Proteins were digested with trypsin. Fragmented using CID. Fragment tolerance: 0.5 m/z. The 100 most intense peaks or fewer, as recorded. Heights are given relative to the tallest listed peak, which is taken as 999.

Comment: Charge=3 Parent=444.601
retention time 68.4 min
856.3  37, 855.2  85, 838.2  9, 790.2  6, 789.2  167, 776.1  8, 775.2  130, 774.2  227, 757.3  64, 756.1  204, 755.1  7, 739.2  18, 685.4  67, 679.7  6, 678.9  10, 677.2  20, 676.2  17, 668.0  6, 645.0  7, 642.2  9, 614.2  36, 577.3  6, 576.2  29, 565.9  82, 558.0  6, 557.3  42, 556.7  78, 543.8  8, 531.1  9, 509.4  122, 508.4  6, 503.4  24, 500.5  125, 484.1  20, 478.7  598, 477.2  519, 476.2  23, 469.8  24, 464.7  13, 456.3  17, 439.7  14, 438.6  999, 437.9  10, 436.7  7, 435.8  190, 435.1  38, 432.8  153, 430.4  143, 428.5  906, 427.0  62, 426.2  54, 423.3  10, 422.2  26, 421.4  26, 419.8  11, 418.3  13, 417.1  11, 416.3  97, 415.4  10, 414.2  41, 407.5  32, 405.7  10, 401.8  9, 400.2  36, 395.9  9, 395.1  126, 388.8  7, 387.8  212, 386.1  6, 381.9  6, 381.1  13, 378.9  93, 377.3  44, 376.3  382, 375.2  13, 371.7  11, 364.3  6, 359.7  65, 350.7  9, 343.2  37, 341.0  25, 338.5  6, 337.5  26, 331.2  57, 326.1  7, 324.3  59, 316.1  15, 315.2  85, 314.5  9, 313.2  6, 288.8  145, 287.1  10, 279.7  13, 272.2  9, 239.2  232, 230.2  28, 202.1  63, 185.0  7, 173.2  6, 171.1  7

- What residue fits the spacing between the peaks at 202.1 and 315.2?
  Peak-to-peak difference 113.1; matches leucine or isoleucine (L/I), residue mass 113.1.

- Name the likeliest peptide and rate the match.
  - SNIWLAAVTK[TMT6plex], 0.99

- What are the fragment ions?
  - precursor-H2O³⁺, 438.6
- b8²⁺, 428.5
- b9²⁺, 478.7
- y2, 477.2
- y1, 376.3
- y2²⁺, 239.2
- b7, 756.1
- y3²⁺, 288.8
- y7-H2O²⁺, 500.5
- y7²⁺, 509.4
- y6²⁺, 416.3
- b7²⁺, 378.9
- b8, 855.2
- b3, 315.2
- y8²⁺, 565.9
- b6, 685.4
- y5²⁺, 359.7
- b7 M+1, 757.3
- b2, 202.1
- y4²⁺, 324.3
- y1 M+1, 377.3
- b8 M+1, 856.3
- b6²⁺, 343.2
- b5, 614.2
- y3, 576.2
- b4-NH3, 484.1
- y3 M+1, 577.3

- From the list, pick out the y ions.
  y1, y2, y3, y4, y5, y6, y7 and y8.

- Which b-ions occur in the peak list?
  b2, b3, b5, b6, b7, b8 and b9.

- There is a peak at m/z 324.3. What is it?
  At m/z 324.3 the ion is y4²⁺, which denotes the last 4 residues (AVTK), charge 2+.